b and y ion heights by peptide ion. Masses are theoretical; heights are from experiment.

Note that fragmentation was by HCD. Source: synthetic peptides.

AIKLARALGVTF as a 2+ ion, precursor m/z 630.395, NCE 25
166.086 -> 25 (y1)
185.128 -> 15 (b2)
267.134 -> 98 (y2)
313.223 -> 8 (b3)
366.202 -> 3 (y3)
419.287 -> 6 (b8++)
423.224 -> 8 (y4)
426.307 -> 19 (b4)
447.798 -> 9 (b9++)
497.332 -> 60 (b10++)
536.308 -> 4 (y5)
538.335 -> 100 (y10++)
547.856 -> 99 (b11++)
594.877 -> 7 (y11++)
653.446 -> 8 (b6)
724.483 -> 7 (b7)
763.446 -> 9 (y7)
834.483 -> 36 (y8)
837.567 -> 29 (b8)
894.588 -> 9 (b9)
947.567 -> 50 (y9)
993.657 -> 65 (b10)
1075.662 -> 22 (y10)
1094.704 -> 8 (b11)

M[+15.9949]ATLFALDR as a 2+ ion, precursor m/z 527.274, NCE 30
175.119 -> 26 (y1)
219.080 -> 88 (b2)
290.146 -> 10 (y2)
311.171 -> 4 (y5++)
320.127 -> 23 (b3)
367.713 -> 2 (y6++)
403.230 -> 17 (y3)
433.212 -> 4 (b4)
474.267 -> 53 (y4)
580.280 -> 3 (b5)
621.336 -> 100 (y5)
734.420 -> 71 (y6)
835.467 -> 92 (y7)
906.504 -> 18 (y8)

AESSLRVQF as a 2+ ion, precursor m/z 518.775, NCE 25
166.086 -> 20 (y1)
201.087 -> 78 (b2)
288.119 -> 9 (b3)
294.145 -> 6 (y2)
372.206 -> 1 (b7++)
375.151 -> 1 (b4)
393.213 -> 3 (y3)
418.735 -> 7 (y7++)
436.235 -> 9 (b8++)
483.256 -> 2 (y8++)
549.314 -> 12 (y4)
644.336 -> 8 (b6)
662.398 -> 12 (y5)
743.405 -> 10 (b7)
749.430 -> 19 (y6)
836.462 -> 100 (y7)
871.463 -> 13 (b8)
965.505 -> 2 (y8)

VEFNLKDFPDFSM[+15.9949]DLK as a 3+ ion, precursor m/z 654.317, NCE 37
147.113 -> 32 (y1)
229.118 -> 100 (b2)
260.197 -> 61 (y2)
375.224 -> 17 (y3)
484.723 -> 12 (y8++)
490.230 -> 7 (b4)
522.259 -> 15 (y4)
603.295 -> 10 (b10++)
609.291 -> 34 (y5)
679.818 -> 12 (y11++)
736.361 -> 3 (y12++)
756.360 -> 39 (y6)
846.436 -> 19 (b7)
866.916 -> 8 (y14++)
871.387 -> 29 (y7)
968.439 -> 64 (y8)
993.504 -> 7 (b8)
1115.508 -> 24 (y9)
1230.535 -> 29 (y10)
1358.630 -> 12 (y11)

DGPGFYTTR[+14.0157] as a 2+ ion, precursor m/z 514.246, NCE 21
173.056 -> 1 (b2)
189.135 -> 1 (y1)
270.108 -> 3 (b3)
290.182 -> 2 (y2)
327.130 -> 7 (b4)
391.230 -> 12 (y3)
428.222 -> 100 (y7++)
456.732 -> 11 (y8++)
474.198 -> 17 (b5)
554.293 -> 48 (y4)
637.262 -> 3 (b6)
701.362 -> 16 (y5)
758.383 -> 12 (y6)
855.436 -> 3 (y7)

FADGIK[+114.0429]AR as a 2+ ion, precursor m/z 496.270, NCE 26
175.119 -> 6 (y1)
219.113 -> 37 (b2)
246.156 -> 10 (y2)
329.703 -> 3 (y5++)
334.140 -> 12 (b3)
387.217 -> 12 (y6++)
391.161 -> 6 (b4)
422.735 -> 7 (y7++)
488.294 -> 40 (y3)
504.245 -> 3 (b5)
601.378 -> 12 (y4)
658.399 -> 32 (y5)
773.426 -> 100 (y6)
844.464 -> 27 (y7)

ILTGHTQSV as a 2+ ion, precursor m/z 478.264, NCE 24
118.086 -> 7 (y1)
205.118 -> 23 (y2)
227.175 -> 62 (b2)
328.223 -> 3 (b3)
333.177 -> 1 (y3)
365.180 -> 2 (y7++)
376.208 -> 3 (b7++)
419.725 -> 8 (b8++)
421.722 -> 5 (y8++)
434.225 -> 2 (y4)
522.303 -> 2 (b5)
571.283 -> 3 (y5)
623.351 -> 1 (b6)
628.305 -> 8 (y6)
729.353 -> 100 (y7)
751.410 -> 10 (b7)
838.442 -> 7 (b8)
842.437 -> 20 (y8)

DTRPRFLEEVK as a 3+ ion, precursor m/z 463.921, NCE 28
147.113 -> 34 (y1)
246.181 -> 51 (y2)
313.672 -> 3 (b5++)
508.270 -> 14 (b8++)
509.290 -> 9 (y8++)
572.791 -> 100 (b9++)
622.325 -> 23 (b10++)

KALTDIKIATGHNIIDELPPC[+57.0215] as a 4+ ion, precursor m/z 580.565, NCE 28
179.048 -> 22 (y1)
276.101 -> 63 (y2)
313.223 -> 1 (b3)
373.154 -> 100 (y3)
442.284 -> 1 (b8++)
455.261 -> 7 (b13+++)
477.803 -> 1 (b9++)
492.956 -> 8 (b14+++)
529.298 -> 9 (b5)
530.651 -> 2 (b15+++)
568.993 -> 28 (b16+++)
612.007 -> 34 (b17+++)
625.367 -> 2 (b12++)
642.382 -> 4 (b6)
649.702 -> 6 (b18+++)
682.388 -> 8 (b13++)
707.373 -> 2 (y19+++)
738.930 -> 15 (b14++)
795.472 -> 12 (b15++)
852.986 -> 18 (b16++)
917.507 -> 65 (b17++)
974.049 -> 11 (b18++)

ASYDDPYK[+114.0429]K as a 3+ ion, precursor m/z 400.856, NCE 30
147.113 -> 16 (y1)
159.076 -> 32 (b2)
322.140 -> 3 (b3)
325.187 -> 34 (y4++)
382.701 -> 2 (y5++)
389.251 -> 50 (y2)
437.167 -> 4 (b4)
521.746 -> 2 (y7++)
552.194 -> 4 (b5)
552.314 -> 30 (y3)
649.367 -> 100 (y4)
764.394 -> 19 (y5)
879.421 -> 29 (y6)

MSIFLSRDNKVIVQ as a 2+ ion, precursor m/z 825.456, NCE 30
147.076 -> 58 (y1)
219.080 -> 22 (b2)
246.145 -> 51 (y2)
332.164 -> 22 (b3)
359.229 -> 11 (y3)
479.232 -> 11 (b4)
596.811 -> 24 (b10++)
646.345 -> 100 (b11++)
679.348 -> 4 (b6)
702.887 -> 56 (b12++)
752.421 -> 31 (b13++)
835.449 -> 9 (b7)
950.476 -> 9 (b8)
1058.595 -> 7 (y9)
1064.519 -> 11 (b9)
1192.614 -> 18 (b10)
1291.683 -> 31 (b11)
1318.748 -> 7 (y11)
1404.767 -> 20 (b12)
1503.835 -> 7 (b13)

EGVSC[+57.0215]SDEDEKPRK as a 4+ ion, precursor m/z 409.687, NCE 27
147.113 -> 4 (y1)
187.071 -> 5 (b2)
258.149 -> 5 (y6+++)
264.684 -> 6 (y4++)
286.140 -> 6 (b3)
329.206 -> 19 (y5++)
368.516 -> 7 (y9+++)
373.172 -> 3 (b4)
386.719 -> 21 (y6++)
400.267 -> 28 (y3)
421.859 -> 5 (y10+++)
450.870 -> 10 (y11+++)
451.241 -> 28 (y7++)
508.754 -> 52 (y8++)
528.362 -> 12 (y4)
552.270 -> 100 (y9++)
632.285 -> 8 (y10++)
657.404 -> 8 (y5)
675.801 -> 5 (y11++)
772.431 -> 8 (y6)